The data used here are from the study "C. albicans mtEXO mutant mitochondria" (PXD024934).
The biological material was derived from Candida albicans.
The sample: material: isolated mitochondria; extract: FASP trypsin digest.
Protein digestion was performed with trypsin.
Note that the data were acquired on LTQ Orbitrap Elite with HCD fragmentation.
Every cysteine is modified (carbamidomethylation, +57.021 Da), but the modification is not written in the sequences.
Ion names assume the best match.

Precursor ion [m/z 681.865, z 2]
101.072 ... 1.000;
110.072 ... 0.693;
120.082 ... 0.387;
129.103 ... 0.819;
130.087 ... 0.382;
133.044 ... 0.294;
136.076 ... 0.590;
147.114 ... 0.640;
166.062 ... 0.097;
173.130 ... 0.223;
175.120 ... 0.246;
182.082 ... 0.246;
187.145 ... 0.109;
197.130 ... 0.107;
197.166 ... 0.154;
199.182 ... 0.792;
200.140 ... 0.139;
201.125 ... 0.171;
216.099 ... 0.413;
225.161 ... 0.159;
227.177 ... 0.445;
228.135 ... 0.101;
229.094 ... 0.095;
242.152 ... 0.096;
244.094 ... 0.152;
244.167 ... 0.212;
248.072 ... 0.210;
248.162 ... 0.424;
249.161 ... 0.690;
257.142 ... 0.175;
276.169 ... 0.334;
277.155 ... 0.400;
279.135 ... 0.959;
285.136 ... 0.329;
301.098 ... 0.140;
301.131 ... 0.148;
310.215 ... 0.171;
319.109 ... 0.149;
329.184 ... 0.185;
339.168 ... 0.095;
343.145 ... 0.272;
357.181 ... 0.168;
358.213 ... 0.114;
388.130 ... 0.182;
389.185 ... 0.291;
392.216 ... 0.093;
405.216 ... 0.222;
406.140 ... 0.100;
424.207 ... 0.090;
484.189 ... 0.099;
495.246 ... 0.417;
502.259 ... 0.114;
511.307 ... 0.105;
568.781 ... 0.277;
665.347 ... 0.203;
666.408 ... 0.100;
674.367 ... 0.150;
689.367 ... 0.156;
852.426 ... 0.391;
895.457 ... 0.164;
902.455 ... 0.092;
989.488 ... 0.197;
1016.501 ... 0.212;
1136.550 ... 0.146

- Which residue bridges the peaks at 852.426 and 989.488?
  The match is histidine (H): gap 137.062, residue mass 137.059.

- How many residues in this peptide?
  11 residues in total.

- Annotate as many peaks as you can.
  147.11	y_1 +K
248.16	y_2 +T
689.37	y_6
852.43	y_7 +Y
989.49	y_8 +H
495.25	y_8^2+
1136.55	y_9 +F
568.78	y_9^2+
227.18	b_2 +LI
511.31	b_4 +FH
674.37	b_5 +Y
902.46	b_7 +NN
1016.50	b_8 +N
129.10	y_1-H2O
130.09	y_1-NH3
199.18	a_2
110.07	imm H
120.08	imm F
136.08	imm Y

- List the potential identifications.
  LIFHYNNNVTK
Posterior probability: 0.99

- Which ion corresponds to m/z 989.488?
  m/z 989.488: y_8, the last 8 residues (HYNNNVTK), charge 1+.